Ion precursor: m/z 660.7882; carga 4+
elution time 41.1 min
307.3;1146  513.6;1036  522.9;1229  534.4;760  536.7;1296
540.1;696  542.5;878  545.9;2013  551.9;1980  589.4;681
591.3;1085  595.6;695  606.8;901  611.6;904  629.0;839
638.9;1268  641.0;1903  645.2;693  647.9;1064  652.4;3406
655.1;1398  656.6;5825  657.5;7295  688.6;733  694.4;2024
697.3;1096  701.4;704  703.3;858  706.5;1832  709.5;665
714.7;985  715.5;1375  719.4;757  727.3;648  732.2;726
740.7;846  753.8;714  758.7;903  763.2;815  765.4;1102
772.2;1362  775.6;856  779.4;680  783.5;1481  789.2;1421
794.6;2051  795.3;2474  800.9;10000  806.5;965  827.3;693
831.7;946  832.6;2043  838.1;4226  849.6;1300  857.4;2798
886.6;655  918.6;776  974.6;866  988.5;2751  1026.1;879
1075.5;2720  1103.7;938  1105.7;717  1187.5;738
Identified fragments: 307.3 -> y2 +C(cam)K, 534.4 -> y4 +VQ, 694.4 -> y5 +C(cam), 857.4 -> y6 +Y, 988.5 -> y7 +M, 1075.5 -> y8 +S, 849.6 -> y13++, 1026.1 -> y16++ +TDH, 838.1 -> y20+++, 806.5 -> b7, 536.7 -> b9++ +HE, 657.5 -> b11++ +LE, 714.7 -> b12++ +N, 783.5 -> b13++ +H, 522.9 -> b13+++, 827.3 -> b14++ +S, 551.9 -> b14+++, 703.3 -> b17+++ +MYC(cam), 1103.7 -> b18++ +V, 719.4 -> y11-H2O++, 656.6 -> prec-H2O++++
Proposed peptides:
- KISTC(cam)TDHELENHSMYC(cam)VQC(cam)K, 0.99
Elemental formula: C107H170N32O38S4; Share of listed intensity explained: 43%; Backbone bonds with an ion: 14 of 20; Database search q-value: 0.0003; Taxon: Pogona vitticeps

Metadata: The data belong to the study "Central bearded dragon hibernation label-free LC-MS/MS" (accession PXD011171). The sample comes from Pogona vitticeps. Enzymatic digestion was performed using trypsin. The instrument in this experiment was Orbitrap Fusion Lumos. Fragment tolerance: 0.5 m/z.